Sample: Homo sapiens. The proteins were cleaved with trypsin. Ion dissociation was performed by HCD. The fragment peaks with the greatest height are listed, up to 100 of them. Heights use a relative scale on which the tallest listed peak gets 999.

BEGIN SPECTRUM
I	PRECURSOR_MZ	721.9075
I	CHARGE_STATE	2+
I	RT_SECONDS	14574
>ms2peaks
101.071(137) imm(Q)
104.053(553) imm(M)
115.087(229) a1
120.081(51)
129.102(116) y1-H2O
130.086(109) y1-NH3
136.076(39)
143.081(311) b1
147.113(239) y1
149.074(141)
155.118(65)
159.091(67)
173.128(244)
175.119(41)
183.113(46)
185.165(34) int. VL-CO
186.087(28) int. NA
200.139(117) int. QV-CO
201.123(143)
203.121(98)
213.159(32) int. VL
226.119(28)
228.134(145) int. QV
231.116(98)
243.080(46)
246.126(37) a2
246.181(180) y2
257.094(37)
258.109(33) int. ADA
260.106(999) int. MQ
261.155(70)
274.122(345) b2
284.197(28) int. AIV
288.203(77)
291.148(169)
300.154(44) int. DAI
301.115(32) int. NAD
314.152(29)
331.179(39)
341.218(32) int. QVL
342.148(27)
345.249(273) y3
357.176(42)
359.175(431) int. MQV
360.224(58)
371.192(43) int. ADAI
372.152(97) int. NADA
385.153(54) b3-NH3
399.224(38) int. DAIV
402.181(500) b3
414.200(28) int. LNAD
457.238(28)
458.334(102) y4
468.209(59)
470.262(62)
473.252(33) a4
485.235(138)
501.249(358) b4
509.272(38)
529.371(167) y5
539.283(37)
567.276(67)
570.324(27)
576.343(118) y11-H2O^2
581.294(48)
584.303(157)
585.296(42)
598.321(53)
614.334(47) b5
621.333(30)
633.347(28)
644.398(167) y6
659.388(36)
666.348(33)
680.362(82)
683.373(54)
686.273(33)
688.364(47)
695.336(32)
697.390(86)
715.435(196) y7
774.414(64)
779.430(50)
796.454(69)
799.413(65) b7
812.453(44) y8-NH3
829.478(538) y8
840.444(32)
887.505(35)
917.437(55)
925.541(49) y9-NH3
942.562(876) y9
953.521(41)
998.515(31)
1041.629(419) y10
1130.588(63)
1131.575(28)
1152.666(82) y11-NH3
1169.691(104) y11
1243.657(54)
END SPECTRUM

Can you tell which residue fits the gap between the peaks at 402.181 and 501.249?
Difference 99.068, in line with valine (V) (residue mass 99.068).

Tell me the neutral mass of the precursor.
Subtract 1.00728 from the m/z and multiply the result by 2: 1441.800 Da.

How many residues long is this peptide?
Length: 13 residues.

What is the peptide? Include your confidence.
(+43.01)-VMQVLNADAIVVK
Estimated confidence: secure

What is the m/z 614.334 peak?
Ion b5 is the peak at m/z 614.334: the first 5 residues (VMQVL), charge 1+.

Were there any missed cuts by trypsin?
No missed sites.